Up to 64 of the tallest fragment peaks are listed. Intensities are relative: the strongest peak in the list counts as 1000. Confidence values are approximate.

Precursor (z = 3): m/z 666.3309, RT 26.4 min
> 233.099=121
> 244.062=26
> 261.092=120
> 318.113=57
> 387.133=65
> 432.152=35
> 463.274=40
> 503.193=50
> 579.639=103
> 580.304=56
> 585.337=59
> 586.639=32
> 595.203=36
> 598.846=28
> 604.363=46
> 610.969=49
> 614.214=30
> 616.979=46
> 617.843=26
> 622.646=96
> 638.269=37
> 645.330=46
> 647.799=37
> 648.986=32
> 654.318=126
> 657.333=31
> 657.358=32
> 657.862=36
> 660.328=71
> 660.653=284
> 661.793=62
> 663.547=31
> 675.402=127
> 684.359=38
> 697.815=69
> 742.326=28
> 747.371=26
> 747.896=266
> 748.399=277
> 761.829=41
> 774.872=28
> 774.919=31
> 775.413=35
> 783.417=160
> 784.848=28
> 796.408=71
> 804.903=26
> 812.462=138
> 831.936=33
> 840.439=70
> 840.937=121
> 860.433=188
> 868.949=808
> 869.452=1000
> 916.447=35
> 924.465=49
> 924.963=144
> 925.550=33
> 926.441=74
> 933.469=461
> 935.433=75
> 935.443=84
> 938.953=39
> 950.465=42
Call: MEGNAYYDKIHAELSKK
Confidence in the match: almost certain
Modified residues: none
Molecular formula: C88H137N23O28S
Explained intensity: 77%
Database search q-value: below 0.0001
Neutral mass: 1995.971 Da
Fragment ions: {"y15 2+ 13C": 869.452, "y15 2+": 868.949, "y16 2+": 933.469, "precursor-NH3 3+": 660.653, "y12 2+ 13C": 748.399, "y12 2+": 747.896, "y15-NH3 2+": 860.433, "y13 2+": 783.417, "y16-NH3 2+": 924.963, "y7": 812.462, "y6": 675.402, "y14 2+ 13C": 840.937, "a2": 233.099, "b2": 261.092, "y15 3+": 579.639, "y16 3+": 622.646, "precursor-H2O 3+": 660.328, "y14 2+": 840.439, "b11 2+": 661.793, "b3": 318.113, "b5": 503.193, "y16-H2O 2+": 924.465, "y5": 604.363, "b13 2+": 761.829, "y8 2+": 463.274, "y11-NH3 2+": 657.862, "b4": 432.152, "y14-NH3 2+": 831.936, "y8": 925.550, "y11-H2O 2+": 657.358}

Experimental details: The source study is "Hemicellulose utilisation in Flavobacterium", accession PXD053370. The biological material was derived from Flavobacterium sp. F52. Cultures harvested at mid-late growth, lysed by boiling in LDS buffer, single SDS-PAGE gel band excised, reduced/alkylated, trypsin digested; nanoLC-ESI-MS/MS on Orbitrap Fusion, 60 min gradient, 25 cm column; MaxQuant LFQ. Experimental condition: material: whole cells; medium: minimal A medium with glucose. Digestion was done with trypsin. Note that the instrument was Orbitrap Fusion.